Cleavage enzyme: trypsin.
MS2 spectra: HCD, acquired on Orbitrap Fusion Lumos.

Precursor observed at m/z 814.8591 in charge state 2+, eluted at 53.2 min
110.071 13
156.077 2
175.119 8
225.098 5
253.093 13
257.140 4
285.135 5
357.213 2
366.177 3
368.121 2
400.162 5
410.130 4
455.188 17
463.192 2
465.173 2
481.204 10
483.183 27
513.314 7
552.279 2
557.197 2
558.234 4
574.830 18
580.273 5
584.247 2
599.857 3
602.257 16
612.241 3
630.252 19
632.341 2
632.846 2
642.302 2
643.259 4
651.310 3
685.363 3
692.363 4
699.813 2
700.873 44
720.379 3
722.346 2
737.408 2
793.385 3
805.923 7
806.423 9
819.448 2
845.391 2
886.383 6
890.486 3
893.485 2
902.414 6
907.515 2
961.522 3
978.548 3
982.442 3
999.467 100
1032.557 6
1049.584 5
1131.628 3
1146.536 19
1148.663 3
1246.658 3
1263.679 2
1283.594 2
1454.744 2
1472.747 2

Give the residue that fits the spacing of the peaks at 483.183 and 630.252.
The step is 147.069; phenylalanine (F) has residue mass 147.068 and matches it.

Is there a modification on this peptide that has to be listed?
Yes (carbamidomethylation on C8).

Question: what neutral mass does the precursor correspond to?
Taking the proton mass 1.00728 off the m/z and then multiplying by 2 gives 1627.704 Da.

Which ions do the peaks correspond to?
999.467 [y9], 483.183 [b4], 1146.536 [y10], 630.252 [b5], 455.188 [a4], 602.257 [a5], 110.071 [imm H], 253.093 [int DH], 513.314 [y4], 902.414 [y8], 400.162 [int DHF], 285.135 [int HF], 225.098 [int DH-CO], 257.140 [int HF-CO], 643.259 [int PGC(cam)GDR], 982.442 [y9-NH3], 612.241 [b5-H2O], 685.363 [y6], 1283.594 [y11], 465.173 [b4-H2O], 357.213 [y3], 642.302 [y11²⁺], 699.813 [y12²⁺], 845.391 [y7]

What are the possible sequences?
1. TEDHFPGC(cam)GDRPQL, firm
Probably mixed in: LDHDVAAAVSGVYRR, charge 2, m/z 814.93; its peaks: 175.119 [y1], 366.177 [b3], 481.204 [b4], 580.273 [b5], 651.310 [b6], 722.346 [b7], 737.408 [y6], 793.385 [b8], 907.515 [y8], 978.548 [y9], 1049.584 [y10], 1263.679 [y12], 1454.744 [b14]